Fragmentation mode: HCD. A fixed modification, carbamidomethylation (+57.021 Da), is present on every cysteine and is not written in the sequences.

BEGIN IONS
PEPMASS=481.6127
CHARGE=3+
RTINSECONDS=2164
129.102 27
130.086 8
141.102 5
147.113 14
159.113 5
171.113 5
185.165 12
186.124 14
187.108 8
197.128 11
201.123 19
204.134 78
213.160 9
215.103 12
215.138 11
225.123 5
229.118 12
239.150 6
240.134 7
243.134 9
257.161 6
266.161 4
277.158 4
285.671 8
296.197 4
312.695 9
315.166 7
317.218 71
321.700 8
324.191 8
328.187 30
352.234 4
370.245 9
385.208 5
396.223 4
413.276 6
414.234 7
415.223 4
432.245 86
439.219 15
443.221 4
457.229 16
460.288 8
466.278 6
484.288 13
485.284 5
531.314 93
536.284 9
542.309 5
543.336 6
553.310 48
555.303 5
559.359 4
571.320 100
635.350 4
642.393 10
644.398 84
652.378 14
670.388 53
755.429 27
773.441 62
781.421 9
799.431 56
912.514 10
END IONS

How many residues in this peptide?
The peptide has 14 residues.

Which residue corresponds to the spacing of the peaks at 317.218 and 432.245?
The residue mass of aspartate (D) is 115.027, which matches the gap of 115.027.

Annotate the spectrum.
129.10	y1-H2O
130.09	y1-NH3
147.11	y1
159.11	y3++
171.11	internal LG
185.17	internal LV-CO
186.12	y2-H2O
187.11	y2-NH3
201.12	internal VE-CO
204.13	y2
213.16	internal LV
215.10	internal VD
215.14	internal EL-CO
225.12	internal EL-H2O
229.12	internal VE
239.15	b2-H2O
240.13	b2-NH3
243.13	internal EL
257.16	b2
266.16	y5++
277.16	b6-H2O++
315.17	internal LGGS
317.22	y3
328.19	internal LVD
352.23	b3-H2O
370.25	b3
385.21	internal VDIG
414.23	y4-H2O
415.22	y4-NH3
432.25	y4
457.23	internal ELVD
466.28	b5-H2O
484.29	b5
531.31	y5
553.31	b6-H2O
571.32	b6
642.39	a7
644.40	y6
652.38	b7-H2O
670.39	b7
755.43	y7-H2O
773.44	y7
781.42	b8-H2O
799.43	b8
912.51	b9

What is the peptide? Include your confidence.
KQLGGSVELVDIGK
Match confidence: 99%

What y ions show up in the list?
y1, y2, y3, y4, y5, y6 and y7.

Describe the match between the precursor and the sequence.
Calc. m/z 481.6120, error +1.5 ppm.